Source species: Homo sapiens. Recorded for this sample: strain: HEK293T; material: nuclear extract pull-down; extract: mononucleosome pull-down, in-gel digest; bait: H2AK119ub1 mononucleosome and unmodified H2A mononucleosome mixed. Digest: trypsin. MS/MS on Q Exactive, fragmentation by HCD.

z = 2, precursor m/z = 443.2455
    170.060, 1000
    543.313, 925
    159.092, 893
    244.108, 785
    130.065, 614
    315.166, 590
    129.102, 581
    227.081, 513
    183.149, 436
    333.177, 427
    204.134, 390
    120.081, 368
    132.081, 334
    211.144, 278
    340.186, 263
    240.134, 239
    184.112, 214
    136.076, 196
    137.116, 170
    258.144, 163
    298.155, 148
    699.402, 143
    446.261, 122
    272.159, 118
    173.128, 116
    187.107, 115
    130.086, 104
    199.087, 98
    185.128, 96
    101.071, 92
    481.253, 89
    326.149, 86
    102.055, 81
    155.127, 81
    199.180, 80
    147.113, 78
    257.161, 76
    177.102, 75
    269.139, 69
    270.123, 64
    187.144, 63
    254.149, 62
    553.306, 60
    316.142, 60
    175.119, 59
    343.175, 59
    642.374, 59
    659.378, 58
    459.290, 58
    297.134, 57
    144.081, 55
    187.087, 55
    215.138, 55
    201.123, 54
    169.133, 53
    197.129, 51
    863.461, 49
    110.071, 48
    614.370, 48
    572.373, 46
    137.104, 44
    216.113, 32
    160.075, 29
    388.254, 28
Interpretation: WGVPIE[Carbamidomethyl]K
Probability correct: 70%
Alternatives: none of these [30%]
Neutral mass: 884.476 Da
Labelled peaks:
543.313  y4+
159.092  Imm-W
244.108  b2+
315.166  y2-H2O+
129.102  y1-H2O+
333.177  y2+
699.402  y6+
446.261  y3+
272.159  y4++
130.086  y1-NH3+
147.113  y1+
254.149  int. GVP
553.306  b5+
343.175  b3+
642.374  y5+
216.113  a2+